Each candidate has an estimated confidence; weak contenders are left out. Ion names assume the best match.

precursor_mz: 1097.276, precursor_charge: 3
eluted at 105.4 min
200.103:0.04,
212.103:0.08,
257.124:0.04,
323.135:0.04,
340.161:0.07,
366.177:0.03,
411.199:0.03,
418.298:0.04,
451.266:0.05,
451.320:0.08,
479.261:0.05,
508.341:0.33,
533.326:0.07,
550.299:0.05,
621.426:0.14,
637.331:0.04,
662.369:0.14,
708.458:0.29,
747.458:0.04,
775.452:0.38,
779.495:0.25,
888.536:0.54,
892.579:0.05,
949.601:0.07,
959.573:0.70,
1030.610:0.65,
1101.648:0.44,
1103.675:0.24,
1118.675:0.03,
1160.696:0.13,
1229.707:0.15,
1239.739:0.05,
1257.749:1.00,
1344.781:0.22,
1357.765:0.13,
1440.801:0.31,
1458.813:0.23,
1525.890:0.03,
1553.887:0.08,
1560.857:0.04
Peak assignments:
| m/z | ion |
|---|---|
| 200.103 | int. AQ |
| 212.103 | int. GPG |
| 257.124 | int. QQ |
| 366.177 | int. PGPGG |
| 418.298 | b1 |
| 451.320 | y1 |
| 479.261 | int. PGPGGL |
| 508.341 | y2 |
| 533.326 | b2 |
| 621.426 | y3 |
| 662.369 | b3 |
| 708.458 | y4 |
| 747.458 | a4 |
| 775.452 | b4 |
| 779.495 | y5 |
| 888.536 | b5 |
| 892.579 | y6 |
| 949.601 | y7 |
| 959.573 | b6 |
| 1030.610 | b7 |
| 1101.648 | b8 |
| 1103.675 | y9 |
| 1160.696 | y10 |
| 1229.707 | b9 |
| 1239.739 | y11-H2O |
| 1257.749 | y11 |
| 1344.781 | y12 |
| 1357.765 | b10 |
| 1440.801 | b11-H2O |
| 1458.813 | b11 |
| 1553.887 | b12-H2O |
| 1560.857 | y14 |
Match: [TMTpro]-LDEILAAAQQTISASESPGPGGLASLGK[TMTpro] (confident, 99%)
Molecular formula: C131[13C]14H243N33[15N]4O48 | Calculated monoisotopic mass: 3288.8062 Da | Matched intensity: 95% | Backbone bonds with an ion: 23 of 27 | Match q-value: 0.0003 | From protein: SH3 and multiple ankyrin repeat domains protein 1 (Shank1, Q9WV48) | Location: 830-857 | Species: Rattus norvegicus | Observed mass: 3288.806 Da | Stretches of unproven order: I12-A14, S15-E16, P20-G21

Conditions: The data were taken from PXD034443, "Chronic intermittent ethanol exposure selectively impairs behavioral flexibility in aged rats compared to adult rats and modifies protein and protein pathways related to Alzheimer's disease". The material is from Rattus norvegicus. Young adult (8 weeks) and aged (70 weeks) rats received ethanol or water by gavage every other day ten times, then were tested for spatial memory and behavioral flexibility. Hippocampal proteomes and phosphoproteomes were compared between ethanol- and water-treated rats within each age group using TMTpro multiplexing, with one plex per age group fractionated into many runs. Recorded for this sample: material: hippocampus; time: aged (70 weeks old at start); tmt mix: ethanol gavage and water gavage rats; fraction: 15. Digested with trypsin. Which instrument? Q Exactive HF.